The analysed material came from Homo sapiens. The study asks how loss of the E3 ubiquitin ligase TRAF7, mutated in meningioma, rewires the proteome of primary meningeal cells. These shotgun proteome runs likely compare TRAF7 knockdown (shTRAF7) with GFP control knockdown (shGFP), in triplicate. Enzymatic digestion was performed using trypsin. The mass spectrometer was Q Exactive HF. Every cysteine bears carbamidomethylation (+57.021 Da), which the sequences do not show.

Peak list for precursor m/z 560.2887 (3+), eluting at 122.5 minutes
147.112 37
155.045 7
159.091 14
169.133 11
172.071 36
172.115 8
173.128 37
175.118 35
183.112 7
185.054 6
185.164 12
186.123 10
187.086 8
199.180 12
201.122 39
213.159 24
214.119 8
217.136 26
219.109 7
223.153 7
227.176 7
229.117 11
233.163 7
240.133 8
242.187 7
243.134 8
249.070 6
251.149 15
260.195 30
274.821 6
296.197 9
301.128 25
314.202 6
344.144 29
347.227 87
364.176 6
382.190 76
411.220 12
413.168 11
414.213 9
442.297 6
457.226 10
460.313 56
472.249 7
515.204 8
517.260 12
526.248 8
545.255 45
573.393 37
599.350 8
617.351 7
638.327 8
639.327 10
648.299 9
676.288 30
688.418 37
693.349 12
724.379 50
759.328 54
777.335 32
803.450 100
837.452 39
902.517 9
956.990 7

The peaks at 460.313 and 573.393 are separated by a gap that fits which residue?
The observed gap, 113.080, agrees with the residue mass of leucine or isoleucine (L/I), 113.084.

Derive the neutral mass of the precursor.
1677.844 Da, from (m/z − 1.00728) × 3.

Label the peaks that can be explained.
mz,ion
803.450,y7
347.227,y3
382.190,b3
460.313,y4
759.328,b6-H2O
545.255,b4
201.122,TV internal
688.418,y6
573.393,y5
147.112,y1
173.128,TV-CO internal
777.335,b6
260.195,y2
676.288,b5
344.144,DDL internal
217.136,a2
301.128,HY internal
251.149,LH internal
517.260,a4
199.180,LL-CO internal
229.117,DL internal
457.226,DDLL internal
902.517,y8
414.213,LHY internal
648.299,a5
223.153,LH-CO internal
183.112,TV-H2O internal
227.176,LL internal
242.187,y2-H2O
364.176,b3-H2O
442.297,y4-H2O

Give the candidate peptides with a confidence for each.
#1 MLHYMTVDDLLSLK 0.99

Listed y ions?
y1, y2, y3, y4, y5, y6, y7 and y8.

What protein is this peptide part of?
Liprin-beta-1 (PPFIBP1, Q86W92), residues 749 to 762.

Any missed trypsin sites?
No, none.

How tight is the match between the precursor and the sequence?
Since the calculated m/z is 560.2896, the error works out to -1.6 ppm.